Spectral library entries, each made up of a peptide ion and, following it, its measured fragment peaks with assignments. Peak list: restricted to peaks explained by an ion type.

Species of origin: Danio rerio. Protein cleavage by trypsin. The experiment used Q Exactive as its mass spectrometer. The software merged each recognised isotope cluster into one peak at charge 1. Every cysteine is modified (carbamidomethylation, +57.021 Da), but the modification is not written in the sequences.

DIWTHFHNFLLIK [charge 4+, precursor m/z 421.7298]
110.072: 171 H immonium,
120.081: 316 F immonium,
129.102: 232 y1-H2O,
130.086: 237 y1-NH3,
147.113: 330 y1,
159.092: 441 W immonium,
201.123: 999 a2,
229.119: 33 b2,
242.185: 34 y2-H2O,
260.196: 152 y2,
373.281: 127 y3,
486.363: 44 y4,
884.528: 45 y7,
1269.701: 41 y10,
1438.767: 132 y11-NH3
Reliability: 99%

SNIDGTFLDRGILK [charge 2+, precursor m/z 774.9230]
120.081: 149 F immonium,
129.102: 217 y1-H2O,
130.086: 168 y1-NH3,
147.113: 322 y1,
174.087: 58 a2,
185.056: 68 b2-NH3,
200.140: 39 internal NI-CO,
201.123: 102 internal ID-CO,
202.082: 811 b2,
228.134: 33 internal NI,
229.118: 74 internal ID,
260.197: 168 y2,
287.172: 38 a3,
298.141: 29 b3-NH3,
315.165: 51 b3,
430.193: 43 b4,
586.403: 139 y5,
701.435: 78 y6,
765.915: 44 prec-H2O^2,
766.409: 61 prec-NH3^2,
814.513: 79 y7,
961.579: 173 y8,
1062.627: 84 y9,
1119.655: 526 y10,
1176.563: 55 b11,
1216.663: 33 y11-H2O,
1217.651: 51 y11-NH3,
1234.679: 448 y11,
1261.649: 68 a12,
1289.642: 126 b12,
1347.762: 145 y12,
1402.728: 51 b13,
1548.839: 999 prec
Reliability: 99%

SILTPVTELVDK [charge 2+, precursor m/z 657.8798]
102.055: 10 E immonium,
129.102: 46 y1-H2O,
130.086: 24 y1-NH3,
147.113: 56 y1,
169.134: 95 internal PV-CO,
171.113: 17 internal TP-CO,
173.128: 803 a2,
181.098: 14 internal TP-H2O,
187.144: 104 internal LT-CO,
197.129: 72 internal PV,
199.107: 19 internal TP,
201.123: 570 b2,
215.139: 183 internal LT,
227.176: 12 internal IL,
231.096: 15 internal TE,
243.133: 14 internal EL,
262.140: 62 y2,
280.167: 20 internal TPV-H2O,
296.196: 25 b3-H2O,
298.176: 34 internal TPV,
314.207: 195 b3,
344.181: 34 y3-NH3,
361.210: 27 y3,
397.243: 31 b4-H2O,
415.256: 85 b4,
427.217: 88 internal PVTE,
443.249: 14 internal VTEL,
474.291: 61 y4,
512.308: 21 b5,
540.303: 109 internal PVTEL,
603.333: 19 y5,
639.370: 69 internal PVTELV,
704.381: 155 y6,
803.453: 43 y7,
900.503: 999 y8,
1001.552: 174 y9,
1096.623: 94 y10-H2O,
1114.635: 195 y10
Reliability: 99%

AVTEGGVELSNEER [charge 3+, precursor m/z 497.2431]
102.055: 323 E immonium,
143.118: 747 a2,
158.092: 72 y1-NH3,
171.113: 340 b2,
175.119: 284 y1,
244.092: 79 internal EGG,
304.161: 296 y2,
530.216: 50 y4-NH3,
547.242: 269 y4,
634.279: 999 y5,
743.358: 96 b8,
747.363: 373 y6,
859.386: 52 y7-NH3,
876.403: 240 y7,
1089.508: 187 y10
Reliability: 99%